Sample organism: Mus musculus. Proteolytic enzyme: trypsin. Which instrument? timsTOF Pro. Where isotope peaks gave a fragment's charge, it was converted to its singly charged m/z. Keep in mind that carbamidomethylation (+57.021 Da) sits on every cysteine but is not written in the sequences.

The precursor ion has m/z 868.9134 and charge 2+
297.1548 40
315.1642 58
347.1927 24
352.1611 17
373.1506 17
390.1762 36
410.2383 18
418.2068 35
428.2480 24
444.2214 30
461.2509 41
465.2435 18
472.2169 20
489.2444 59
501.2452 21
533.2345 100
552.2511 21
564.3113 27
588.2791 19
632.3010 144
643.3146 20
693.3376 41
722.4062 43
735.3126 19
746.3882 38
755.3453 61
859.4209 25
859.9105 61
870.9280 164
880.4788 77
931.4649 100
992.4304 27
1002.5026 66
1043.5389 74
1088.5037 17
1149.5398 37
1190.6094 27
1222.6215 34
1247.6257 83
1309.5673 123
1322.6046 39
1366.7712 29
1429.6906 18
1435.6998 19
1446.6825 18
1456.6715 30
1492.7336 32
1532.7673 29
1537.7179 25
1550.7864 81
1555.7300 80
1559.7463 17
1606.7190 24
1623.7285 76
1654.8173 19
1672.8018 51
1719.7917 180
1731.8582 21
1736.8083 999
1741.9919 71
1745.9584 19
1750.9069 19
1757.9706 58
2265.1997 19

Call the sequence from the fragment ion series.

The precursor has m/z 868.9134 and charge 2+, which gives a neutral mass of 1735.812 Da.

y series (read from the C-terminus; start 19.018, water plus a proton):
y 418.2068: +399.1890 = an unassigned stretch
y 533.2345: +115.0277 = D
y 632.3010: +99.0665 = V
y 931.4649: +299.1639 = maybe L/I + W; order not shown
y 1002.5026: +71.0377 = A
y 1149.5398: +147.0372 = M(+15.99)
y 1309.5673: +160.0275 = C(+57.02)
y 1623.7285: +314.1612 = maybe K + W; order not shown
The gap from the last y ion to the whole peptide (MH+) is 113.09, which corresponds to L/I

Take a proton (1.007) as the start and read the b series from the N-terminus:
b 315.1642: +314.1569 = maybe K + W, or Q + W; order not shown
b 428.2480: +113.0838 = L/I
b 588.2791: +160.0311 = C(+57.02)
b 735.3126: +147.0335 = M(+15.99)
b 992.4304: +257.1178 = maybe A + W, or E + K, or E + Q; order not shown
b 1456.6715: +464.2411 = an unassigned stretch
b 1555.7300: +99.0585 = V
From the final b ion to the whole peptide (MH+ minus water): 163.08 = Y

Joining the ladders at b 315.1642 and y 1623.7285: 201.07 = maybe N + S; order not shown
Joining the ladders at b 992.4304 and y 931.4649: 186.07 = W
Joining the ladders at b 992.4304 and y 632.3010: 113.10 = L/I
Joining the ladders at b 1456.6715 and y 418.2068: 137.05 = H

So far the sequence reads L[201.07 Da]LCM(ox)AWLVDHVY, with masses in place of the unread parts. L = Leu or Ile.

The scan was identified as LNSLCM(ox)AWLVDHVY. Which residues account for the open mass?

201.07: NS, 201.075 by calculation
Total: 1735.806 Da calculated, 1735.812 Da from the precursor.

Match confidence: 0.99
Identified fragments: p at 1736.8083, y5 at 632.3010, y10 at 1309.5673, y4 at 533.2345, y7 at 931.4649, b13 at 1555.7300, y13 at 1623.7285, y8 at 1002.5026, y12++ at 755.3453, p-H2O++ at 859.9105, b3 at 315.1642, b3-H2O at 297.1548, y9 at 1149.5398, y3 at 418.2068, b12 at 1456.6715, b8 at 992.4304, b13-H2O at 1537.7179, b4 at 428.2480, b6 at 735.3126, b5 at 588.2791, internal-LVDH at 465.2435, b4-H2O at 410.2383, internal-VDH at 352.1611